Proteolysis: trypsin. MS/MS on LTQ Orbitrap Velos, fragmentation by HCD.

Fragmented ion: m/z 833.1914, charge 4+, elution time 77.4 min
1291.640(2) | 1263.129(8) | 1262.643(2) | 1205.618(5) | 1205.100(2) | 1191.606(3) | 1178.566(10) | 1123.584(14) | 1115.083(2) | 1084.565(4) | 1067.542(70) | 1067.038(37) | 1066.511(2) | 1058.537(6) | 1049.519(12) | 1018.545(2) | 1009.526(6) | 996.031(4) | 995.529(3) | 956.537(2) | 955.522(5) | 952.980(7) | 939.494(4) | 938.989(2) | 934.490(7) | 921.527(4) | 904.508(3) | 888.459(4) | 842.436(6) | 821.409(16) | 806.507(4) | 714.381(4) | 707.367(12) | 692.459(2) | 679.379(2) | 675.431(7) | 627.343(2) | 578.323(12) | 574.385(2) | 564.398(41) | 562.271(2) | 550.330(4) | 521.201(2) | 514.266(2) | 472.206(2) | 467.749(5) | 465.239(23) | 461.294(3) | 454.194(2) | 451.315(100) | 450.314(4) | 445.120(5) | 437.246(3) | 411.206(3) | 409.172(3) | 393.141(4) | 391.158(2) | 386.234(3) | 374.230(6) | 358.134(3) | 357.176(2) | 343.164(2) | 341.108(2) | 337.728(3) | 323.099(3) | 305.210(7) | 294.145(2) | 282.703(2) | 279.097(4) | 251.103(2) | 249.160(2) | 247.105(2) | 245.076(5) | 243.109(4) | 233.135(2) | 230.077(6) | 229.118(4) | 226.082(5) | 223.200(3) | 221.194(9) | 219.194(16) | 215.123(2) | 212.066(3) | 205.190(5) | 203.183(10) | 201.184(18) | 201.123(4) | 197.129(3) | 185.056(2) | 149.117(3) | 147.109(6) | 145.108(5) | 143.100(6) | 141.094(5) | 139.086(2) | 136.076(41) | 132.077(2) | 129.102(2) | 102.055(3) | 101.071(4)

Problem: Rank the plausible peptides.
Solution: [iTRAQ8plex]-C[Carbamidomethyl]IENLDELQSLRELDLYDNQIK[iTRAQ8plex]
Estimated confidence: 99%

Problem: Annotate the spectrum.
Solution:
y1 451.315
y2 564.398
y2^2 282.703
y3 692.459
y4 806.507
y5 921.527
b1 465.239
b2 578.323
b3 707.367
b4 821.409
b5 934.490
b6 1049.519
b7 1178.566
b8 1291.640
b12^2 888.459
b13^2 952.980
b14^2 1009.526
b15^2 1067.038
b16^2 1123.584
b17^2 1205.100
b18^2 1262.643
y3-NH3 675.431
y5-NH3 904.508
b15-NH3^2 1058.537
b16-NH3^2 1115.083
a1 437.246
a2 550.330
a3 679.379
internal SL 201.123
internal LD 229.118
internal DN 230.077
internal NQ 243.109
internal DE 245.076
internal YD-CO 251.103
internal YD 279.097
internal NLD 343.164
internal IEN 357.176
internal DNQ 358.134
internal YDN 393.141
internal ENLD 472.206
internal RELD 514.266
internal YDNQ 521.201
imm(Q) 101.071
imm(E) 102.055
imm(Y) 136.076
intact tag 305.210
b15^2 13C 1067.542
b17^2 13C 1205.618

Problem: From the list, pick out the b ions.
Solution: b1, b2, b3, b4, b5, b6, b7, b8, b12, b13, b14, b15, b16, b17 and b18.

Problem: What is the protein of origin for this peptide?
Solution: Protein phosphatase 1 regulatory subunit 7 (Ppp1r7, Q5HZV9, Rattus norvegicus), residues 112 to 133 (shared; other genes: 1).

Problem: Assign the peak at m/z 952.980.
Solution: m/z 952.980: b13^2, the first 13 residues (CIENLDELQSLRE), charge 2+.

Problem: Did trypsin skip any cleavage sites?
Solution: 1 in total, after R12.